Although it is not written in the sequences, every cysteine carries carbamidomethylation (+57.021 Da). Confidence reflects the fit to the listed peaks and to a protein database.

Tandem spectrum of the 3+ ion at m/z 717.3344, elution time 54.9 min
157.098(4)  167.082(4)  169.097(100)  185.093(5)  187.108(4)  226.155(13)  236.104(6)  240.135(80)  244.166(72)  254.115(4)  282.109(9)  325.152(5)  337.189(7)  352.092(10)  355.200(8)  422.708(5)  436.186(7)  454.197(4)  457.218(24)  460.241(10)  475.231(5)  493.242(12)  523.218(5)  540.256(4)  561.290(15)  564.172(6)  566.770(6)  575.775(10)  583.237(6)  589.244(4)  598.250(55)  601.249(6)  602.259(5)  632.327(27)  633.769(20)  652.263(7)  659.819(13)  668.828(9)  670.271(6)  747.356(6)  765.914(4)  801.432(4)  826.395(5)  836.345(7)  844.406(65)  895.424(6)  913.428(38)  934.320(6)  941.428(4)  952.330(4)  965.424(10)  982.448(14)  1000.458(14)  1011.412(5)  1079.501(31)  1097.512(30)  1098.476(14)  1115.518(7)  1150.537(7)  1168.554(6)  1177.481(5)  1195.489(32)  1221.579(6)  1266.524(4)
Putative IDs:
1. RMYIHPDSPATGEQWM[+15.9949]SK | 60%
2. none of these | 40%
Observed mass: 2148.981 Da
Explained peaks: b7^2 = 457.218 | b9-H2O^2 = 540.256 | b10-H2O^2 = 575.775 | b7-H2O = 895.424 | b7 = 913.428 | b8-H2O = 982.448 | b8 = 1000.458 | b9-H2O = 1079.501 | b9 = 1097.512 | y10 = 1150.537 | b10 = 1168.554

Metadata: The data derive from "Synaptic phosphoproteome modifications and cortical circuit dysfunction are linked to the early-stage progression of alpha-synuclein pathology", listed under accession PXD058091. The biological source of the sample is Mus musculus. Recorded for this sample: strain: C57; material: sensorimotor cortex homogenate; treatment: monomeric alpha-synuclein (control); time: 3 months post-injection; extract: phosphopeptide enrichment (PolyMAC). The enzyme used for digestion was trypsin. Mass spectrometer: Orbitrap Fusion Lumos. Fragmentation method: HCD.